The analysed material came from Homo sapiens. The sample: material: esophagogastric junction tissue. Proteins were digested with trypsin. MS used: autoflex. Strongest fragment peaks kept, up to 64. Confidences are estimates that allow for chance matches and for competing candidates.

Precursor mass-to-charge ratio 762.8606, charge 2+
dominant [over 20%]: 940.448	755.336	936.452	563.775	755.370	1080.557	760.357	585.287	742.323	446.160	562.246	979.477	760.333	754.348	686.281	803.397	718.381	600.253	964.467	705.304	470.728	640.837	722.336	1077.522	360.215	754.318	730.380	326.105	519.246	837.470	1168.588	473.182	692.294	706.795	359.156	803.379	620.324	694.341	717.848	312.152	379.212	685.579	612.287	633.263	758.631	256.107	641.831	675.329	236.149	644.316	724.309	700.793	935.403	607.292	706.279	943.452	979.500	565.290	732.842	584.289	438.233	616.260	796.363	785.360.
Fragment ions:
562.246	y5
675.329	y6
803.397	y7
940.448	y8
470.728	y8^2+
584.289	y10^2+
640.837	y11^2+
585.287	b5
722.336	b6
1077.522	b9
754.348	p-NH3^2+
Proposed peptides:
- DEINLHQLNDEGK (confident, 99%)
PTMs: none | Chemical formula: C63H101N19O25 | Mass error: -9.8 ppm | From protein: Protein prune homolog 2 (PRUNE2, Q8WUY3) | Position in protein: 90-102 | Species: Homo sapiens | Observed mass: 1523.707 Da